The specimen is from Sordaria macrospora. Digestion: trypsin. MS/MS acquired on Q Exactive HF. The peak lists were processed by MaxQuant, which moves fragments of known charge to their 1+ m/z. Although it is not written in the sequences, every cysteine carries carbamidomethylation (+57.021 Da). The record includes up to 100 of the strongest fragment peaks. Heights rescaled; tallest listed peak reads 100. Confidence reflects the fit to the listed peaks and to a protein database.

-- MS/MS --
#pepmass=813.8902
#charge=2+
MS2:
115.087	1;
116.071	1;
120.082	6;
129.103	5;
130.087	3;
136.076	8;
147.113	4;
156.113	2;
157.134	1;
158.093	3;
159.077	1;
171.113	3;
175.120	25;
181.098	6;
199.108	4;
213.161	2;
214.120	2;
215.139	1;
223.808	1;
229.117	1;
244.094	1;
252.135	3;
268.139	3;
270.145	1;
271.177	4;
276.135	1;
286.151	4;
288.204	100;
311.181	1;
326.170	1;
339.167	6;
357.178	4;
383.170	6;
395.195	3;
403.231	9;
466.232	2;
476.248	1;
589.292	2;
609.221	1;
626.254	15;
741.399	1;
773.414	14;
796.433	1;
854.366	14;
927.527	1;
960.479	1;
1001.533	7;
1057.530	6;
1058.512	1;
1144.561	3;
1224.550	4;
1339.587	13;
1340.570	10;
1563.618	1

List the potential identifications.
(pyro)-QRDQDLDALADDIR (very high, 99%)

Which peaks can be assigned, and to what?
175.12 [y1+] | 288.20 [y2+] | 403.23 [y3+] | 589.29 [y5+] | 773.41 [y7+] | 1001.53 [y9+] | 268.14 [b2+] | 383.17 [b3+] | 626.25 [b5+] | 854.37 [b7+] | 1224.55 [b11+] | 1339.59 [b12+] | 158.09 [y1-NH3+] | 271.18 [y2-NH3+] | 609.22 [b5-NH3+] | 229.12 [int(DL)] | 244.09 [int(DQ)] | 357.18 [int(QDL)]

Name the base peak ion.
Ion y2+ is the peak at m/z 288.204: the last 2 residues (IR), charge 1+.

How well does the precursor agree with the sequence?
Error +0.8 ppm vs. calculated m/z 813.8895.

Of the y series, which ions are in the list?
y1, y2, y3, y5, y7 and y9.